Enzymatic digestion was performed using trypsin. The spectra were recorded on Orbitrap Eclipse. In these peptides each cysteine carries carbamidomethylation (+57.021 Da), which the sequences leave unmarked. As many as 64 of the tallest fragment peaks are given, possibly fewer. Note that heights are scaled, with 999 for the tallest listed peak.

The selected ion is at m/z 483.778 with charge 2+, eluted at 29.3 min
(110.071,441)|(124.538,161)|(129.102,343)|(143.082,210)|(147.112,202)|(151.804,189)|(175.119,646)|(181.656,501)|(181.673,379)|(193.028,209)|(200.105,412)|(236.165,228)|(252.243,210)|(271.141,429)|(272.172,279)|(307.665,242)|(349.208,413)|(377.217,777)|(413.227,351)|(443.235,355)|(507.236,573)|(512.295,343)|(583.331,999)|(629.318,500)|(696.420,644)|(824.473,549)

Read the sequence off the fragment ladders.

Precursor at m/z 483.778 and 2+, hence neutral mass 965.541 Da.

The y ladder begins at 19.018 (water plus a proton) and is read from the C-terminus:
y1 175.119: +156.101 = R
y3 413.227: +238.108 = a gap (could be H + T, in either order)
y4 512.295: +99.068 = V
y5 583.331: +71.036 = A
y6 696.420: +113.089 = L/I
y? 824.473: +128.053 = a gap (could be Q, or A + G, in either order)
Delta mass, final y ion to intact peptide (MH+): 142.08 = a gap consistent with A + A

The b series is read from the N-terminus and starts from a proton (1.007):
b2 143.082: +142.075 = a gap consistent with A + A
b3 200.105: +57.023 = G
b4 271.141: +71.036 = A

Combined: (142.075 Da)GALAV(238.108 Da)R. These steps give only the mass of each gap. L = Leu or Ile.

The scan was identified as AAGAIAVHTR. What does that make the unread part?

Gap 142.075 -> AA (142.074)
Gap 238.108 -> HT (238.107)
Its calculated mass is 965.541 Da, and the precursor gives 965.541.

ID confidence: high, 99%
Fragment annotation:
y1: 175.119
y3: 413.227
y4: 512.295
y5: 583.331
y6: 696.420
y8: 824.473
b2: 143.082
b3: 200.105
b4: 271.141
H immonium: 110.071